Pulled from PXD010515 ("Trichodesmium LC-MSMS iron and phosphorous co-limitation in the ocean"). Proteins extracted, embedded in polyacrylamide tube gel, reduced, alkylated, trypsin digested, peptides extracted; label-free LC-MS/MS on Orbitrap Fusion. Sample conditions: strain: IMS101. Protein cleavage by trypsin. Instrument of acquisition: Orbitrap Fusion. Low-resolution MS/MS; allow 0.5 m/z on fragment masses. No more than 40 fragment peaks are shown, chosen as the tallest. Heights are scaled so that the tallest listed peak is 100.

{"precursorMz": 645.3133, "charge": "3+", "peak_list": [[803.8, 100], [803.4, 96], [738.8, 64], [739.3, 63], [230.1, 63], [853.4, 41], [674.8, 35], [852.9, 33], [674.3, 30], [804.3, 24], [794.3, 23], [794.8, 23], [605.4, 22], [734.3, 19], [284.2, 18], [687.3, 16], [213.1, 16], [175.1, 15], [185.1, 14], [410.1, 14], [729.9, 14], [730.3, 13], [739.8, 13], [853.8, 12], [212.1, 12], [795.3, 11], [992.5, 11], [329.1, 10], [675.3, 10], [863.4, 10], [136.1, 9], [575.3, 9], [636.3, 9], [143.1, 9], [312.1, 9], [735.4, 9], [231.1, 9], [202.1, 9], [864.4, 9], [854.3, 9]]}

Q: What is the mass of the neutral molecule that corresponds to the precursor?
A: Result 1932.918 Da; calc: (m/z − 1.00728) × 3.

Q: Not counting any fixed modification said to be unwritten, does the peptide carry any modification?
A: No, none.

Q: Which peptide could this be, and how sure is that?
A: DNVEEAQREEEGFIIR - 99%

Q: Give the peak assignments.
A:
175.1 → y1
202.1 → a2
212.1 → b2-H2O
213.1 → b2-NH3
230.1 → b2
312.1 → b3-NH3
329.1 → b3
575.3 → y9²⁺
605.4 → y5
674.8 → y11²⁺
729.9 → y12-H2O²⁺
734.3 → y6
735.4 → y6 isotope
738.8 → y12²⁺
803.8 → y13²⁺
853.4 → y14²⁺
863.4 → y7
992.5 → y8

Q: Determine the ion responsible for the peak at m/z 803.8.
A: Peak at m/z 803.8, assigned y13²⁺: the last 13 residues (EEAQREEEGFIIR), charge 2+.